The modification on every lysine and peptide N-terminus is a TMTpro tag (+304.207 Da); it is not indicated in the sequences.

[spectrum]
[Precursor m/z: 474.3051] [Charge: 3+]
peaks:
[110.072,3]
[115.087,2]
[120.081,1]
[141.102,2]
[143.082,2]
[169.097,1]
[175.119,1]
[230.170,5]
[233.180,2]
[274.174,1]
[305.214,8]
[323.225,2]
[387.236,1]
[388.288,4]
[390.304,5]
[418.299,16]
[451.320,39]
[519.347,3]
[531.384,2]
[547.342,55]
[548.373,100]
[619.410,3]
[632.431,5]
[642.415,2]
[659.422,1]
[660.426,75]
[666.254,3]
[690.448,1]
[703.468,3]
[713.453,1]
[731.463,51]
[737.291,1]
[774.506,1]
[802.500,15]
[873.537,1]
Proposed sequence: LELAAAPK (prob. 99%)
PTMs: only the fixed ones; Elemental formula: C53[13C]14H115N11[15N]4O17; Calculated monoisotopic mass: 1419.8946 Da; Error: -0.8 ppm; Explained intensity: 93%; Bonds covered: 7 of 7; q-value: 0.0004; Taxon: Homo sapiens; Neutral mass: 1419.893 Da
Ion assignments:
ion	m/z
y1	451.320
y2	548.373
y3	619.410
y4	690.448
b1	418.299
b2	547.342
b3	660.426
b4	731.463
b5	802.500
b6	873.537
b3-H2O	642.415
b4-H2O	713.453
a1	390.304
a2	519.347
a3	632.431
a4	703.468
a5	774.506
internal AA-CO	115.087
internal AP-CO	141.102
internal AA	143.082
internal AP	169.097
tag ion	305.214

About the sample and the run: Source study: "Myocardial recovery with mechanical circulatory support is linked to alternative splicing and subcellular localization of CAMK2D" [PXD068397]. In terms of species, the sample is from Homo sapiens. Enzymatic digestion was performed using trypsin. Source instrument: Q Exactive HF-X. Fragments with a clear isotope pattern were recalculated as singly charged ions.